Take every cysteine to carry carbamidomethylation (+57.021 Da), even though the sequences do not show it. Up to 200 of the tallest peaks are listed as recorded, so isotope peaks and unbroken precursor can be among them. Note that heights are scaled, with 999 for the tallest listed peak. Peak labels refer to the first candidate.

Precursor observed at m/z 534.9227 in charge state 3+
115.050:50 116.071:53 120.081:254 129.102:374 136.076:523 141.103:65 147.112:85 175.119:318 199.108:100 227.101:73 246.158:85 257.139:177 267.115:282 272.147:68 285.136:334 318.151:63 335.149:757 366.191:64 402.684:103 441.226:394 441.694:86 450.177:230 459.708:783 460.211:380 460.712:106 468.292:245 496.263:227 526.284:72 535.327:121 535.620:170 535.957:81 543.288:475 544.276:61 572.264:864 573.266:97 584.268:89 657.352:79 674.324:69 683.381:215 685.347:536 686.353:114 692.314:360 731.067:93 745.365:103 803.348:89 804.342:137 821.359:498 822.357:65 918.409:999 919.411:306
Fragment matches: y1 = 175.119; y2 = 335.149; y3 = 450.177; y4 = 692.314; y5 = 821.359; y6 = 918.409; y6^2 = 459.708; b2 = 285.136; b4 = 441.226; b5 = 572.264; b6 = 685.347; y5-H2O = 803.348; b3-H2O = 366.191; a2 = 257.139; a6 = 657.352; internal PE-CO = 199.108; internal PE = 227.101; internal PEK(gg)D = 584.268; imm. F = 120.081; y6^2+i = 460.211; y6^2+2i = 460.712; b5+i = 573.266; b6+i = 686.353; y5+i = 822.357; y6+i = 919.411
Rank 1: HFVGMLPEK(gg)DCR, probability 99%
Modified residues: a diglycine remnant of ubiquitin on K9 | Calculated mass: 1601.7443 Da | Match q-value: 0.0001 | Protein match: Destrin (Dstn, Q9R0P5) | Residues: 70-81 | Neutral mass: 1601.746 Da

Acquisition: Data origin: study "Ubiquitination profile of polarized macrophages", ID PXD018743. The sample comes from Mus musculus. Conditions of this sample: material: macrophages; treatment: lipopolysaccharide; extract: K-ε-GG ubiquitin remnant peptide enrichment. Enzyme used for proteolysis: trypsin. The instrument in this experiment was Q Exactive; ions were fragmented by HCD.